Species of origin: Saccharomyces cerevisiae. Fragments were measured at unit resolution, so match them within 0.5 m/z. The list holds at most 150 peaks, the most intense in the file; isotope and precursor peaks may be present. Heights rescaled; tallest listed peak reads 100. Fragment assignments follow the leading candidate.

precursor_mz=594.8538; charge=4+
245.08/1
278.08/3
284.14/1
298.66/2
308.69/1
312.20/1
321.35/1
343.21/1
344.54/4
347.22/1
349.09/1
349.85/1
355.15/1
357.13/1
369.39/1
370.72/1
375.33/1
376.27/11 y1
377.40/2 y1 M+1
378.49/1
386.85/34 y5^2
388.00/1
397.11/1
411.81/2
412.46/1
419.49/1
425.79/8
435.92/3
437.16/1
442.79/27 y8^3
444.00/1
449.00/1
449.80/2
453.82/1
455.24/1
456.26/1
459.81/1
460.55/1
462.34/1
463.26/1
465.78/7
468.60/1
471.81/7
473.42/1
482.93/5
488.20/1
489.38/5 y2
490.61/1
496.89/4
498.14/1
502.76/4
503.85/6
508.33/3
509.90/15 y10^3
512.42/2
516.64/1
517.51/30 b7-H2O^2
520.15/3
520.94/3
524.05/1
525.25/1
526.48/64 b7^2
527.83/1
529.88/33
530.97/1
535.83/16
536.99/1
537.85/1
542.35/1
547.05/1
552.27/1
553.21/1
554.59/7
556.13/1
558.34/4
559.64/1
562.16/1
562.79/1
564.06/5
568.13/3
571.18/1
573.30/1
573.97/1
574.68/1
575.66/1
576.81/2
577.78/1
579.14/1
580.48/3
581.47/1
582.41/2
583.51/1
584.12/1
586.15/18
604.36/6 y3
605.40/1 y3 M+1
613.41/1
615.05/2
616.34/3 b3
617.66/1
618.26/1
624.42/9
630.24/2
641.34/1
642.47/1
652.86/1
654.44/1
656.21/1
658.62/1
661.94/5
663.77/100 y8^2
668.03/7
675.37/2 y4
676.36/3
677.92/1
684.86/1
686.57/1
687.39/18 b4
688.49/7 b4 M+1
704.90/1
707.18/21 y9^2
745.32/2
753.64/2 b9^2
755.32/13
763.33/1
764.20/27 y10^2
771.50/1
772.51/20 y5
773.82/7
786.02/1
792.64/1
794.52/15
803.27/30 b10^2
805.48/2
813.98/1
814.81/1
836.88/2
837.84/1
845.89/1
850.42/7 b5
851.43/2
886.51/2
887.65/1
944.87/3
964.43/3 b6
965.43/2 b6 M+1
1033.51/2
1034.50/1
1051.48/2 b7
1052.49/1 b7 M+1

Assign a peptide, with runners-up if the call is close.
[TMT6plex]-ILC[Carbamidomethyl]AYNSPK[TMT6plex]VPADIK[TMT6plex] - 0.99

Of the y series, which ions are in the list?
y1, y2, y3, y4, y5, y8, y9 and y10.

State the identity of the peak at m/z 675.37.
The annotation at m/z 675.37 is y4, which stands for the last 4 residues (ADIK), charge 1+.